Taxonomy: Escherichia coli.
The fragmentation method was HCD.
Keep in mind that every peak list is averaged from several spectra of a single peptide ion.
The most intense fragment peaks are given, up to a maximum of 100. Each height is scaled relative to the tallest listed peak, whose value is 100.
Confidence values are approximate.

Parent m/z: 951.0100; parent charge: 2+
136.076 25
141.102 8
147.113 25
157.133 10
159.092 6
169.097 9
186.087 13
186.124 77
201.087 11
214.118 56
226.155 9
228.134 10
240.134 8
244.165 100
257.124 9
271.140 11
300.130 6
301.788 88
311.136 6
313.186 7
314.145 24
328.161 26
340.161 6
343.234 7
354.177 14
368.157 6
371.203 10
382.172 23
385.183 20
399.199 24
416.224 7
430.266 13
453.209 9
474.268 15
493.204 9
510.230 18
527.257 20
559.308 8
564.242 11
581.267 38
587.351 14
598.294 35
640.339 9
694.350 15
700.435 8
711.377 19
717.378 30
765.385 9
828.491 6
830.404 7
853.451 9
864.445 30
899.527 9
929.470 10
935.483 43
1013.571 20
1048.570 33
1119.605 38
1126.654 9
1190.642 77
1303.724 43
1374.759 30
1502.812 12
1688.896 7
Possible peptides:
  NVGGAQAIAALAFGTESVPK: 0.99
Mods: none
Molecular formula: C84H137N23O27
Monoisotopic mass: 1900.0054 Da
Explained intensity: 72%
Backbone bonds with an ion: 17 of 19
Source protein: Histidinol dehydrogenase (hisD, P06988)
Position in protein: 183-202
Taxon: Escherichia coli
Order taken from the database: N1-V2, G14-T15
Ion assignments: 147.113 -> y1 | 186.087 -> int(GGA) | 186.124 -> a2 | 214.118 -> b2 | 226.155 -> y2-H2O | 244.165 -> y2 | 257.124 -> int(GAQ) | 271.140 -> b3 | 311.136 -> b4-NH3 | 313.186 -> int(QAI) | 314.145 -> int(GGAQ) | 328.161 -> b4 | 343.234 -> y3 | 371.203 -> a5 | 382.172 -> b5-NH3 | 399.199 -> b5 | 430.266 -> y4 | 510.230 -> b6-NH3 | 527.257 -> b6 | 559.308 -> y5 | 581.267 -> b7-NH3 | 598.294 -> b7 | 694.350 -> b8-NH3 | 711.377 -> b8 | 717.378 -> y7 | 765.385 -> b9-NH3 | 853.451 -> b10 | 864.445 -> y8 | 935.483 -> y9 | 1048.570 -> y10 | 1119.605 -> y11 | 1190.642 -> y12 | 1303.724 -> y13 | 1374.759 -> y14 | 1502.812 -> y15